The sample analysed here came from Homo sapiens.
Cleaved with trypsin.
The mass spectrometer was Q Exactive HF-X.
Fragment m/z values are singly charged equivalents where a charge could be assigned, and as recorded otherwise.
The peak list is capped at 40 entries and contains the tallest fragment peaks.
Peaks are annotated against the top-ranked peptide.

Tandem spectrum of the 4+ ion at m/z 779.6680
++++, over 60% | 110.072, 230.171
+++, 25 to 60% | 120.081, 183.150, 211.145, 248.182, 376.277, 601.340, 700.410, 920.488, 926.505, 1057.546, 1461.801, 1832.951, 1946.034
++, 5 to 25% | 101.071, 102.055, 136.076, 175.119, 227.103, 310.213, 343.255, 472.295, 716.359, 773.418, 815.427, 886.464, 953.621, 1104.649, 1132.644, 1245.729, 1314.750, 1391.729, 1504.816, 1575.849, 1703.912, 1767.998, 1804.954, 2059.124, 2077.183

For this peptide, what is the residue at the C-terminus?
R, that is, arginine.

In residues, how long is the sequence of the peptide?
Number of residues: 22.

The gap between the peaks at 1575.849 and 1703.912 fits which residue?
The step is 128.063; glutamine (Q) has residue mass 128.059 and matches it.

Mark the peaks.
{"175.119": "y1 +R", "773.418": "y6", "920.488": "y7 +F", "1057.546": "y8 +H", "343.255": "b1 +[TMT6plex]-L", "1391.729": "b8", "1504.816": "b9 +L", "1575.849": "b10 +A", "1703.912": "b11 +Q", "1832.951": "b12 +E", "1946.034": "b13 +L", "2059.124": "b14 +I", "1804.954": "a12", "101.071": "Q immonium", "102.055": "E immonium", "110.072": "H immonium", "120.081": "F immonium", "230.171": "tag ion"}

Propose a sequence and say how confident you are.
[TMT6plex]-LC[Carbamidomethyl]GETEDK[TMT6plex]LAQELIHFELQVER - high